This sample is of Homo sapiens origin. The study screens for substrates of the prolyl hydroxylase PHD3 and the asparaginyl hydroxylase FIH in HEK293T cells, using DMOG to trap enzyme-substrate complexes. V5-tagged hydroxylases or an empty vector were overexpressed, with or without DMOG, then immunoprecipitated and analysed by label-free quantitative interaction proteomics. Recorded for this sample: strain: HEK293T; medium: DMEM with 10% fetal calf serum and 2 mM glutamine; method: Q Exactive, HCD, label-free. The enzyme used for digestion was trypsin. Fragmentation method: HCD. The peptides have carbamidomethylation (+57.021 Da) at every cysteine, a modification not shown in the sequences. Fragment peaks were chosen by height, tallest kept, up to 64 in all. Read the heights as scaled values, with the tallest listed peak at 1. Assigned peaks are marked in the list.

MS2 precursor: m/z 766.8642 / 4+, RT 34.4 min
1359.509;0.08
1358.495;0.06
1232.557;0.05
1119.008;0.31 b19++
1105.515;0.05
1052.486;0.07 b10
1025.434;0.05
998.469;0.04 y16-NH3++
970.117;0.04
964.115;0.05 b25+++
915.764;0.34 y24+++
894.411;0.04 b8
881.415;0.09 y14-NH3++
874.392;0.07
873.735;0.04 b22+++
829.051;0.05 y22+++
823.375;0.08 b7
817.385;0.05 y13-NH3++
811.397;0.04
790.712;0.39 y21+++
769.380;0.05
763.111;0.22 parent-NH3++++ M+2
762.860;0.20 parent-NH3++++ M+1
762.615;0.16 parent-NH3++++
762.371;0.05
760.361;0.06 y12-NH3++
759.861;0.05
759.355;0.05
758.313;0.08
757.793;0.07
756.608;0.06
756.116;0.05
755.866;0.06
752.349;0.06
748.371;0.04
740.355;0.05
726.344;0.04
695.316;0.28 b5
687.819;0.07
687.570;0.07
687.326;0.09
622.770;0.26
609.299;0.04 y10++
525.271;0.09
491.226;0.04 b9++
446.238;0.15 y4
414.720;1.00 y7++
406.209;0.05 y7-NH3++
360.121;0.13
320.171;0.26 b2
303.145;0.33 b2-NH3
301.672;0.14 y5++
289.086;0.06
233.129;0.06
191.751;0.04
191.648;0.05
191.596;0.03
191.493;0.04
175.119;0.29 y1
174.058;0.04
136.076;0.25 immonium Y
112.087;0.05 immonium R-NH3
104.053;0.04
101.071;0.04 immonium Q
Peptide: YRPYDGAASAYAQNYRYPEPERPSSR (almost certain)
Modified residues: none
Molecular formula: C135H194N40O43
Monoisotopic mass: 3063.4223 Da
Share of listed intensity explained: 70%
Backbone bonds with an ion: 12 of 25
Order not shown by the fragments: Y1-R2, P3-Y4, G6-A7, Y11-R16, Y17-E19, P20-E21, P23-S25